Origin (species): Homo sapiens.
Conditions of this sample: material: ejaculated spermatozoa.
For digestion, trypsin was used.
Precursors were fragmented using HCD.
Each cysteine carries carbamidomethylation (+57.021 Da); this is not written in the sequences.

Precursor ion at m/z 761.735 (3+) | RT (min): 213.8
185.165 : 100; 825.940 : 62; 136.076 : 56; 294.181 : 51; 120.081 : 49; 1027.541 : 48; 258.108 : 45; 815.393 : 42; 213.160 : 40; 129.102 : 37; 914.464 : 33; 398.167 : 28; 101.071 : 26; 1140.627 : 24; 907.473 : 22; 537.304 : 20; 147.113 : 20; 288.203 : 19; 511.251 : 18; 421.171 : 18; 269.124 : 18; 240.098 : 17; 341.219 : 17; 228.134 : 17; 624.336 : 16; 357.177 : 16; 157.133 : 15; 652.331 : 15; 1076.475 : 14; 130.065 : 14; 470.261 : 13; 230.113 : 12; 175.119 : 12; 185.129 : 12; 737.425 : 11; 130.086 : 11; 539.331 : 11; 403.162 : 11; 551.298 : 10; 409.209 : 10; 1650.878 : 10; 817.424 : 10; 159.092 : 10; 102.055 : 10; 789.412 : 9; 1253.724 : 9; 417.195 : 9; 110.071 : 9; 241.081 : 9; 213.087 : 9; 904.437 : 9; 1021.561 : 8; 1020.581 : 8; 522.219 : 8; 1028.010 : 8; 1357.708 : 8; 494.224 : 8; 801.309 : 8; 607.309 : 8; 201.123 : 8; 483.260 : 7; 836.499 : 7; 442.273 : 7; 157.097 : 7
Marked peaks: {"immonium Q": 101.071, "immonium E": 102.055, "immonium F": 120.081, "y1-18": 129.102, "y1-17": 130.086, "immonium Y": 136.076, "y1": 147.113, "a2": 185.165, "b2": 213.160, "int VQ": 228.134, "int QE-28": 230.113, "int QE-18": 240.098, "int QE": 258.108, "int PGN": 269.124, "y2": 294.181, "b3": 341.219, "int VQE": 357.177, "int PGNE": 398.167, "int QEY-18": 403.162, "y3": 409.209, "int QEY": 421.171, "b4": 470.261, "int PGNEL": 511.251, "int YDKD": 522.219, "y4": 537.304, "int PGNELL": 624.336, "y5": 652.331, "y6": 815.393, "y14-17(2+)": 817.424, "y14(2+)": 825.940, "y15(2+)": 907.473, "y7": 914.464, "y8": 1027.541, "y9": 1140.627, "y10": 1253.724, "y14": 1650.878}
Assignment: IVQEYPGNELLLVYDKDFK 0.99
Monoisotopic mass: 2282.1835 Da
Explained intensity: 78%
Bonds covered: 14 of 18
Protein match: Dynein axonemal intermediate chain 3 (DNAI3, Q8IWG1)
Organism: Homo sapiens
Precursor neutral mass: 2282.183 Da
Stretches of unproven order: I1-V2, P6-E9